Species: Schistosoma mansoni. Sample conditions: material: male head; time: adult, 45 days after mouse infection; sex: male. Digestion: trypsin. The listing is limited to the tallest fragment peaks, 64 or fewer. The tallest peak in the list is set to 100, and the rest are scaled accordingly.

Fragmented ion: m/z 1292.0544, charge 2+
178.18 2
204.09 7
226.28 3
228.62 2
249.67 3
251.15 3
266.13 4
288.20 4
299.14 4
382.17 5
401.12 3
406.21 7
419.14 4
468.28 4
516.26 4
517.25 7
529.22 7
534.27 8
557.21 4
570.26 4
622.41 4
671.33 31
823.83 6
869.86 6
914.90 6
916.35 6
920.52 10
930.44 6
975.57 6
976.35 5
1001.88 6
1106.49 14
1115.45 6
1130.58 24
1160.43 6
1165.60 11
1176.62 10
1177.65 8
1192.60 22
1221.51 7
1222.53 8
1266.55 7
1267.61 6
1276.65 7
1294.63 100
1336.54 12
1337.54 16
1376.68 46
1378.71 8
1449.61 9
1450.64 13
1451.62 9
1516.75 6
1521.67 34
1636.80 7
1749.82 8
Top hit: STAGTEDSSGGIAIDDC[Carbamidomethyl]QFHQC[Carbamidomethyl]VK (confidence 90%)
Modified residues: carbamidomethylation on C17 and carbamidomethylation on C22
Elemental formula: C104H163N31O42S2
Calculated mass: 2582.1013 Da
Explained intensity: 21%
Backbone bonds with an ion: 7 of 23
Protein: MHD domain-containing protein (A0A5K4FE49)
Taxon: Schistosoma mansoni
Precursor neutral mass: 2582.094 Da
Residues whose order the peaks leave open: S1-A13, C17-F19, C22-K24
Ions assigned: 406.21 y3+ +C[Carbamidomethyl]VK, 534.27 y4+ +Q, 671.33 y5+ +H, 1106.49 y8+ +C[Carbamidomethyl]QF, 1221.51 y9+ +D, 1336.54 y10+ +D, 1449.61 y11+ +I, 516.26 y4-H2O+, 517.25 y4-NH3+, 299.14 b4-H2O+, 529.22 b6-H2O+, 1337.54 y10+ isotope